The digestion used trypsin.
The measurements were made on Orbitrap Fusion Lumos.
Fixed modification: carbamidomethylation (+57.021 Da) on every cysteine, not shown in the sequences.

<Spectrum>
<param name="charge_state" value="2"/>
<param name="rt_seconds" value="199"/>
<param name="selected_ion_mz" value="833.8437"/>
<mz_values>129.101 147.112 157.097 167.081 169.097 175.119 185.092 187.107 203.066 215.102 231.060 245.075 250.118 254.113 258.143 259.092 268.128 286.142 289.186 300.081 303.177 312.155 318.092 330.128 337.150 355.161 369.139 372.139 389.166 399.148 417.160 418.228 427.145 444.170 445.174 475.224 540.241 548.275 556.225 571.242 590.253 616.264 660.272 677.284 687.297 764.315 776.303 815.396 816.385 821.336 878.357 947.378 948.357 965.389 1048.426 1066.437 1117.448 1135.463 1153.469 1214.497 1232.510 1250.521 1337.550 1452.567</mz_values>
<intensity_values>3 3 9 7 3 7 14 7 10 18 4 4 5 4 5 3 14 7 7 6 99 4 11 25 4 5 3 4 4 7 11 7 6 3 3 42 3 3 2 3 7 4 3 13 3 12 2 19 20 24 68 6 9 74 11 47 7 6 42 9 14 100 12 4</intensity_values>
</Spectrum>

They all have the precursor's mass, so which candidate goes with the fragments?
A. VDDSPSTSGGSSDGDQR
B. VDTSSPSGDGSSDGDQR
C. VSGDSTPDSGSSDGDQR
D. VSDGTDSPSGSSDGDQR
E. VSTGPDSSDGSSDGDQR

Candidate A: VDDSPSTSGGSSDGDQR. Compare the matched b and y ions: 17 for A, 9 for B, 8 for C, 8 for D and 8 for E.

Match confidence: confident
Peaks accounted for:
mz,ion
175.119,y1
303.177,y2
475.224,y4
590.253,y5
677.284,y6
764.315,y7
821.336,y8
878.357,y9
965.389,y10
1066.437,y11
1153.469,y12
1250.521,y13
1337.550,y14
1452.567,y15
215.102,b2
330.128,b3
417.160,b4
947.378,y10-H2O
948.357,y10-NH3
1048.426,y11-H2O
1135.463,y12-H2O
1232.510,y13-H2O
660.272,y14-H2O++
399.148,b4-H2O
187.107,a2
389.166,a4
157.097,int SP-CO
167.081,int SP-H2O
185.092,int SP
203.066,int DS
231.060,int DD
300.081,int DDS-H2O
318.092,int DDS